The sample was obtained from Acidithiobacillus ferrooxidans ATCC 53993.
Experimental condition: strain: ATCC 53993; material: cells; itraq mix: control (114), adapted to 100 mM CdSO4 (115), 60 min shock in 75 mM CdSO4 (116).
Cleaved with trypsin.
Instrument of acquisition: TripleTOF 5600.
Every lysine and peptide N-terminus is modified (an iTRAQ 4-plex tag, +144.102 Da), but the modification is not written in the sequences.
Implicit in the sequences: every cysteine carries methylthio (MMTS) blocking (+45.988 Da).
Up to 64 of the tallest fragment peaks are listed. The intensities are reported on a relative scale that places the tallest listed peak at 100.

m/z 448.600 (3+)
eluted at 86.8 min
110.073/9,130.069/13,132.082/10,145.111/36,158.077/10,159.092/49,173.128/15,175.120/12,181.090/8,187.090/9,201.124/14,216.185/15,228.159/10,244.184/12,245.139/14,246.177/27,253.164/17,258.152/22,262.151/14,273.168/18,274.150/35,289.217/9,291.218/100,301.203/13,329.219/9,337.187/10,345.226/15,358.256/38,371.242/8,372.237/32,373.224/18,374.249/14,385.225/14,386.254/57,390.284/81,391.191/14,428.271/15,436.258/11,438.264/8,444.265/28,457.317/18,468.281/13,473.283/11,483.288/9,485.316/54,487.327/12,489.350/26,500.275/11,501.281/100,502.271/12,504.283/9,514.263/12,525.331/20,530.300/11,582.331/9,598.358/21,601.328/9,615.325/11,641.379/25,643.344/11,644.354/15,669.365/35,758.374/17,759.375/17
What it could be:
- ELGGPAWVVK (secure, 99%)
Modified residues: only the fixed ones | Intensity explained: 37% | Bond coverage: 7 of 9 | Protein: Succinate--CoA ligase [ADP-forming] subunit beta (sucC, B5EMG2) | Protein positions: 37-46 | Organism: Acidithiobacillus ferrooxidans | Precursor neutral mass: 1342.778 Da | Order not shown by the fragments: L2-G3, P5-A6
Fragment matches: {"imm(W)": 159.092, "b1": 274.150, "y1": 291.218, "internal WVV": 385.225, "y2": 390.284, "b3": 444.265, "a4": 473.283, "y3": 489.350, "b4": 501.281, "a6": 641.379, "b6": 669.365}